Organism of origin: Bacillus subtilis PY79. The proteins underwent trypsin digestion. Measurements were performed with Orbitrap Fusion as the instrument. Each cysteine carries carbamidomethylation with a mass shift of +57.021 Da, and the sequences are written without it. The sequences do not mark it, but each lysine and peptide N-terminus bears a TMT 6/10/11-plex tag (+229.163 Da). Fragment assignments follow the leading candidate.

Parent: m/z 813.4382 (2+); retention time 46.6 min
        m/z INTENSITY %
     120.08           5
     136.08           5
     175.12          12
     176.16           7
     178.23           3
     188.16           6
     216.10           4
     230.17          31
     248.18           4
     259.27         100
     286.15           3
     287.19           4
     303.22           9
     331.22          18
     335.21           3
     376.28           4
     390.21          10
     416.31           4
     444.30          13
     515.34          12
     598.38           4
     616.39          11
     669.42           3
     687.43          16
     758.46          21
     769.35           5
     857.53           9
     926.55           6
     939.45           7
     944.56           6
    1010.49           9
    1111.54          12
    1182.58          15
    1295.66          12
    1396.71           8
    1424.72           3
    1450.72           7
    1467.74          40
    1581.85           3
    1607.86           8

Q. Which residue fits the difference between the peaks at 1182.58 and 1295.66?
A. It works out to 113.08, which fits leucine or isoleucine (L/I) (residue mass 113.08).

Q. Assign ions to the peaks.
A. 136.08 is Imm-Y; 175.12 is y1; 216.10 is int. SQ; 230.17 is tag ion; 286.15 is y2-NH3; 303.22 is a1; 331.22 is b1; 390.21 is y3; 416.31 is a2; 444.30 is b2; 515.34 is b3; 598.38 is b4-H2O; 616.39 is b4; 669.42 is b5-H2O; 687.43 is b5; 758.46 is b6; 769.35 is y6; 857.53 is b7; 926.55 is b8-H2O; 939.45 is y8; 944.56 is b8; 1010.49 is y9; 1111.54 is y10; 1182.58 is y11; 1295.66 is y12

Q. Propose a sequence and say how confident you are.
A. TLATAAVSYESQR (near certain)

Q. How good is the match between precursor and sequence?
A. Against the calculated m/z of 813.4384, the error is -0.3 ppm.

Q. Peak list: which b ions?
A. b1, b2, b3, b4, b5, b6, b7 and b8.

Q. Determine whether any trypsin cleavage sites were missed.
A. Zero missed sites.

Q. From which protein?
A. Uncharacterized protein YncM (yncM, O31803), residues 192 to 204; the same sequence is also encoded elsewhere (other genes: 1).